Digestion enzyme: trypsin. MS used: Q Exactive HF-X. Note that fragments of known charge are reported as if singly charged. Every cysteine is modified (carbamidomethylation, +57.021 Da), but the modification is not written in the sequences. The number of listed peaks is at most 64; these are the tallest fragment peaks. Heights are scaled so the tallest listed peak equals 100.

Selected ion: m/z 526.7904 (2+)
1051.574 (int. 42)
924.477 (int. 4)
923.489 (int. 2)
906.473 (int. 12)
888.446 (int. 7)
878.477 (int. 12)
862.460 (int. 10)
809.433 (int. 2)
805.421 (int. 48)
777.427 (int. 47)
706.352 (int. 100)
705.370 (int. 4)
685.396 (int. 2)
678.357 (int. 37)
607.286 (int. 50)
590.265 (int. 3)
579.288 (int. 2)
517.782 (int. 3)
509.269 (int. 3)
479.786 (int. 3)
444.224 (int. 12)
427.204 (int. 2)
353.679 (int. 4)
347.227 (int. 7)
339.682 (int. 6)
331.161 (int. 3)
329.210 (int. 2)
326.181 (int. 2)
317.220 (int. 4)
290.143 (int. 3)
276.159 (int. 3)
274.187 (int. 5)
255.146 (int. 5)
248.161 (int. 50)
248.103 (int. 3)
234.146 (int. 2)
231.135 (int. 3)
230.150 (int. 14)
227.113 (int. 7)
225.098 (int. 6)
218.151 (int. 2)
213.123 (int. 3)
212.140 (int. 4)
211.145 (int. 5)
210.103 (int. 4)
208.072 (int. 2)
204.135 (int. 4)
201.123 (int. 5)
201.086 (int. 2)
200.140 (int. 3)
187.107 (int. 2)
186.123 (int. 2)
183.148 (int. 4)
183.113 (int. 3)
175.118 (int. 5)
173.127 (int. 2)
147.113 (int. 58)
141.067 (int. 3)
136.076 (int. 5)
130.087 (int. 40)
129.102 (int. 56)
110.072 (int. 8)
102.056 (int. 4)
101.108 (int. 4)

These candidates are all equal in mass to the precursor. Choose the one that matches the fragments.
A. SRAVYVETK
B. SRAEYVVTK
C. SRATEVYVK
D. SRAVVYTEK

SRAEYVVTK, choice B.

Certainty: almost certain
Ion assignments: 147.113 = y1, 248.161 = y2, 347.227 = y3, 809.433 = y7, 444.224 = b4, 607.286 = b5, 706.352 = b6, 353.679 = b6(2+), 805.421 = b7, 906.473 = b8, 129.102 = y1-18, 130.087 = y1-17, 230.150 = y2-18, 231.135 = y2-17, 227.113 = b2-17, 590.265 = b5-17, 888.446 = b8-18, 579.288 = a5, 678.357 = a6, 777.427 = a7, 878.477 = a8, 517.782 = precursor-18(2+), 173.127 = internal-VT-28, 183.113 = internal-VT-18, 201.086 = internal-AE, 201.123 = internal-VT, 101.108 = immonium K, 102.056 = immonium E, 136.076 = immonium Y